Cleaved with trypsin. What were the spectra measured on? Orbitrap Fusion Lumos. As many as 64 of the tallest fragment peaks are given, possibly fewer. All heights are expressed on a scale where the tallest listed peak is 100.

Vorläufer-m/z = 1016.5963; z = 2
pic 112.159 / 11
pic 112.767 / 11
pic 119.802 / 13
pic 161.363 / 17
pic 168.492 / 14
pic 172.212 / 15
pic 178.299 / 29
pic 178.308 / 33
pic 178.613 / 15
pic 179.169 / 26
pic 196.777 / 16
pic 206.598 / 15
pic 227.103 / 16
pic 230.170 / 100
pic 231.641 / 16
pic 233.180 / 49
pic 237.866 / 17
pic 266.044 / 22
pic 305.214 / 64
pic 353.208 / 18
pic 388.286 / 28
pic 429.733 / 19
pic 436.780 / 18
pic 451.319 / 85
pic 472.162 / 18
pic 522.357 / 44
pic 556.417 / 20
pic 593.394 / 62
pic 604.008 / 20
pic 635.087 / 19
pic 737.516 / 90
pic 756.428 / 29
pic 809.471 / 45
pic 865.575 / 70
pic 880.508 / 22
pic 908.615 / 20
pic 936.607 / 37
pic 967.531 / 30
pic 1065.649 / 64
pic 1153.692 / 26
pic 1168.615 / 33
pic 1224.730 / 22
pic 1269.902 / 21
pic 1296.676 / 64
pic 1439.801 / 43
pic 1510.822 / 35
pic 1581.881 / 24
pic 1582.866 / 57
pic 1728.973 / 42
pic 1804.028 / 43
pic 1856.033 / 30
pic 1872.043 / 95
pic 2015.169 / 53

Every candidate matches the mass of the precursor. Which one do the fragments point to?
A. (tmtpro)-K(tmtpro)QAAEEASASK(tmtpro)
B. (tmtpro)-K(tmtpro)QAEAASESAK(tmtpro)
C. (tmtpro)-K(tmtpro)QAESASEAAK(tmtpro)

C, (tmtpro)-K(tmtpro)QAESASEAAK(tmtpro).

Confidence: 99%
Peak assignments: 451.319 is y1 | 522.357 is y2 | 593.394 is y3 | 809.471 is y5 | 880.508 is y6 | 967.531 is y7 | 737.516 is b1 | 865.575 is b2 | 936.607 is b3 | 1065.649 is b4 | 1439.801 is b8 | 1510.822 is b9 | 1581.881 is b10 | 908.615 is a3 | 305.214 is tag ion